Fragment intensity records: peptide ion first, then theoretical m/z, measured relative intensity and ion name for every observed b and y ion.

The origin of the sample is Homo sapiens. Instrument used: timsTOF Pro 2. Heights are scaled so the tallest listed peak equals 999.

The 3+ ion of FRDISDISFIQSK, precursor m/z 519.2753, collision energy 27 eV
304.177[410] = b(2)+
310.164[608] = b(5)++
355.198[405] = y(6)++
362.203[311] = y(3)+
367.677[427] = b(6)++
419.204[427] = b(3)+
467.735[446] = b(8)++
475.287[570] = y(4)+
532.288[245] = b(4)+
541.269[457] = b(9)++
619.320[471] = b(5)+
622.356[537] = y(5)+
709.388[432] = y(6)+
734.347[999] = b(6)+
822.472[319] = y(7)+
847.431[239] = b(7)+
934.463[278] = b(8)+

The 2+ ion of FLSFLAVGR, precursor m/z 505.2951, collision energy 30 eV
261.160[166] = b(2)+
331.209[159] = y(3)+
348.192[120] = b(3)+
402.246[393] = y(4)+
515.330[314] = y(5)+
662.398[476] = y(6)+
749.430[999] = y(7)+
862.515[103] = y(8)+

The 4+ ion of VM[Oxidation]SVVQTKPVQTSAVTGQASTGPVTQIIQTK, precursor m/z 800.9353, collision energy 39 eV
433.212[856] = b(4)+
514.311[999] = y(9)++
532.280[589] = b(5)+
542.822[772] = y(10)++
602.387[616] = y(5)+
636.862[54] = y(12)++
660.339[433] = b(6)+
730.446[504] = y(6)+
736.893[700] = b(14)++
761.386[406] = b(7)+
786.427[660] = b(15)++
831.493[428] = y(7)+
836.951[348] = b(16)++
889.481[803] = b(8)+
930.562[562] = y(8)+
1027.615[196] = y(9)+
1059.049[446] = b(21)++
1084.636[343] = y(10)+
1220.674[343] = y(24)++
1401.741[281] = b(13)+
1472.778[459] = b(14)+

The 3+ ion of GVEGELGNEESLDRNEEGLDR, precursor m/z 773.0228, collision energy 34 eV
286.140[472] = b(3)+
343.161[321] = b(4)+
472.204[489] = b(5)+
494.744[106] = y(8)++
552.257[243] = y(9)++
585.288[463] = b(6)+
589.294[404] = y(5)+
608.799[288] = y(10)++
642.309[213] = b(7)+
652.315[468] = y(11)++
716.837[236] = y(12)++
718.337[352] = y(6)+
756.352[149] = b(8)+
781.358[104] = y(13)++
838.380[246] = y(14)++
864.887[255] = b(16)++
866.890[416] = y(15)++
923.432[510] = y(16)++
929.409[371] = b(17)++
987.954[999] = y(17)++
988.481[338] = y(8)+
1016.464[425] = y(18)++
1071.975[239] = b(20)++
1080.986[475] = y(19)++
1329.580[227] = b(13)+

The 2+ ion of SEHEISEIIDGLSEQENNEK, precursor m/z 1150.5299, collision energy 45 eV
483.183[540] = b(4)+
596.267[504] = b(5)+
633.284[999] = y(5)+
683.299[636] = b(6)+
925.426[518] = b(8)+
1038.510[223] = b(9)+
1147.523[241] = y(10)+

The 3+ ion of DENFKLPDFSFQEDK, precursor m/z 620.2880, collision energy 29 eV
374.187[797] = b(6)++
377.174[932] = y(6)++
391.182[552] = y(3)+
480.227[687] = b(8)++
506.188[634] = b(4)+
519.241[739] = y(4)+
553.761[797] = b(9)++
556.748[687] = y(9)++
597.277[716] = b(10)++
634.283[610] = b(5)+
666.309[629] = y(5)+
677.338[739] = y(11)++
734.841[653] = b(12)++
747.367[519] = b(6)+
750.872[999] = y(12)++
753.341[504] = y(6)+
807.894[869] = y(13)++
872.415[509] = y(14)++
900.410[547] = y(7)+
959.447[403] = b(8)+
1015.437[451] = y(8)+
1106.515[643] = b(9)+
1112.490[360] = y(9)+

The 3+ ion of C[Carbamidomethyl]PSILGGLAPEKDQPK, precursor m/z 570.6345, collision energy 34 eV
244.166[646] = y(2)+
258.091[856] = b(2)+
345.123[284] = b(3)+
421.224[443] = y(7)++
456.743[902] = y(8)++
458.207[321] = b(4)+
487.251[999] = y(4)+
541.796[702] = y(10)++
570.306[562] = y(11)++
571.291[612] = b(5)+
615.346[537] = y(5)+
626.848[759] = y(12)++
628.312[490] = b(6)+
683.390[437] = y(13)++
685.334[319] = b(7)+
726.906[553] = y(14)++
733.869[365] = b(14)++
744.389[478] = y(6)+
775.433[734] = y(15)++
798.418[275] = b(8)+
841.441[771] = y(7)+
869.455[362] = b(9)+
912.479[265] = y(8)+
966.508[528] = b(10)+
1082.584[187] = y(10)+
1139.605[343] = y(11)+

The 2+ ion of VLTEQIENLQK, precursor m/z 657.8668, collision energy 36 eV
213.160[294] = b(2)+
275.171[291] = y(2)+
314.207[273] = b(3)+
388.255[288] = y(3)+
443.250[411] = b(4)+
502.298[600] = y(4)+
571.309[386] = b(5)+
631.341[999] = y(5)+
684.393[414] = b(6)+
744.425[487] = y(6)+
813.435[454] = b(7)+
872.484[328] = y(7)+
927.478[368] = b(8)+
1001.526[466] = y(8)+
1040.562[239] = b(9)+
1102.574[352] = y(9)+
1215.658[190] = y(10)+

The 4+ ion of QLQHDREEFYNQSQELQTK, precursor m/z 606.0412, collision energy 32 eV
248.160[779] = y(2)+
254.137[556] = b(4)++
376.219[976] = y(3)+
489.303[936] = y(4)+
507.267[145] = b(4)+
518.744[823] = b(8)++
538.273[400] = y(9)++
592.278[588] = b(9)++
618.346[850] = y(5)+
619.804[184] = y(10)++
673.810[999] = b(10)++
693.338[478] = y(11)++
730.831[987] = b(11)++
746.404[913] = y(6)+
794.861[141] = b(12)++
833.436[681] = y(7)+
838.377[685] = b(13)++
902.406[478] = b(14)++
907.438[313] = b(7)+
961.495[282] = y(8)+
1036.481[329] = b(8)+
1346.612[266] = b(10)+

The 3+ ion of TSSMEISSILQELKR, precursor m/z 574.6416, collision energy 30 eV
493.803[999] = y(8)++
537.319[554] = y(9)++
545.341[292] = y(4)+
593.861[465] = y(10)++
658.383[488] = y(11)++
673.399[561] = y(5)+
723.903[561] = y(12)++
767.419[611] = y(13)++
786.483[325] = y(6)+
810.935[339] = y(14)++
899.567[322] = y(7)+
986.599[279] = y(8)+
1073.631[249] = y(9)+

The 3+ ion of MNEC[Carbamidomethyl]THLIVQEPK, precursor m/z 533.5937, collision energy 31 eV
244.166[410] = y(2)+
300.671[379] = y(5)++
373.208[379] = y(3)+
482.285[716] = y(8)++
501.267[336] = y(4)+
532.809[326] = y(9)++
535.164[225] = b(4)+
549.757[445] = b(9)++
600.335[339] = y(5)+
612.824[493] = y(10)++
677.345[602] = y(11)++
713.419[544] = y(6)+
734.367[999] = y(12)++
773.271[266] = b(6)+
826.503[377] = y(7)+
963.562[245] = y(8)+
999.439[182] = b(8)+
1064.610[283] = y(9)+
1224.641[240] = y(10)+

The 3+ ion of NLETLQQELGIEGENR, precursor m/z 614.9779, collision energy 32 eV
289.162[734] = y(2)+
475.226[542] = y(4)+
604.269[789] = y(5)+
699.367[728] = b(6)+
717.353[691] = y(6)+
774.374[999] = y(7)+
827.426[376] = b(7)+
1126.574[801] = b(10)+

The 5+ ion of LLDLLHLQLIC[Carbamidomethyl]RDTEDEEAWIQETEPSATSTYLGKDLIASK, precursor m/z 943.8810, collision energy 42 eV
305.182[607] = y(3)+
342.202[371] = b(3)+
418.266[999] = y(4)+
705.429[383] = b(6)+
734.406[631] = y(14)++
777.922[342] = y(15)++
818.513[159] = b(7)+
826.449[342] = y(16)++
831.493[312] = y(8)+
917.498[557] = b(15)++
941.494[233] = y(18)++
944.578[192] = y(9)+
975.012[315] = b(16)++
1006.015[589] = y(19)++
1039.533[239] = b(17)++
1070.044[321] = y(20)++
1104.054[598] = b(18)++
1107.641[280] = y(10)+
1126.586[62] = y(21)++
1139.573[324] = b(19)++
1208.688[289] = y(11)+
1219.626[189] = y(22)++
1232.612[430] = b(20)++
1289.155[118] = b(21)++
1295.721[345] = y(12)+